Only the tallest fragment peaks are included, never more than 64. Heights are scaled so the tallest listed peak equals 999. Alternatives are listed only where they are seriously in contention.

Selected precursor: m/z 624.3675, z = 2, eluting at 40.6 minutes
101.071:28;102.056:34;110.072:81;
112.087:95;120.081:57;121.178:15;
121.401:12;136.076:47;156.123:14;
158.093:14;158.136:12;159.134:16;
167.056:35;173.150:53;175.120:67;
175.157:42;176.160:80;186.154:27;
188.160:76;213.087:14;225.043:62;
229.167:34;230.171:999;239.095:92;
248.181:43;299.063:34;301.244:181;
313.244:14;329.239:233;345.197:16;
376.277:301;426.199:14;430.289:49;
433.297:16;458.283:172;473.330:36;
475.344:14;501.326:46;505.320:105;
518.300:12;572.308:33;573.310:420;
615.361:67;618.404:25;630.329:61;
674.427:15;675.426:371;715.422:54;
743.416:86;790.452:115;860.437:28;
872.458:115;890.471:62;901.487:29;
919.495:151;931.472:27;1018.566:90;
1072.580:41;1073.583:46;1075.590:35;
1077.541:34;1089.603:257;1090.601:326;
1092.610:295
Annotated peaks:
102.056 → imm(E)
230.171 → cleaved tag
301.244 → a1
329.239 → b1
376.277 → y1
430.289 → a2
458.283 → b2
505.320 → y2
573.310 → b3
615.361 → precursor-18^2+
618.404 → y3
630.329 → b4
675.426 → y4
715.422 → a5
743.416 → b5
790.452 → y5
872.458 → b6
901.487 → y6-18
919.495 → y6
First choice: [+229.1629]-VEDGLEK[+229.1629] - confident, 99%
PTMs: a TMT 6/10/11-plex tag on the N-terminus and a TMT 6/10/11-plex tag on K7
Monoisotopic mass: 1246.7175 Da
Precursor mass error: +2.4 ppm
Intensity explained: 59%
Bonds covered: 6 of 6
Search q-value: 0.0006
From protein: catechol O-methyltransferase (COMT, A0A669BLN8)
Location: 302-308

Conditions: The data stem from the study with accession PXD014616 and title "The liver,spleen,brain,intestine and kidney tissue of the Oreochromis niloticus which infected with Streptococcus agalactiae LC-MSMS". Sampled organism(s): Oreochromis niloticus niloticus. Conditions of this sample: fraction: 5. Cleaved with trypsin. Fragmentation: HCD; instrument: Q Exactive.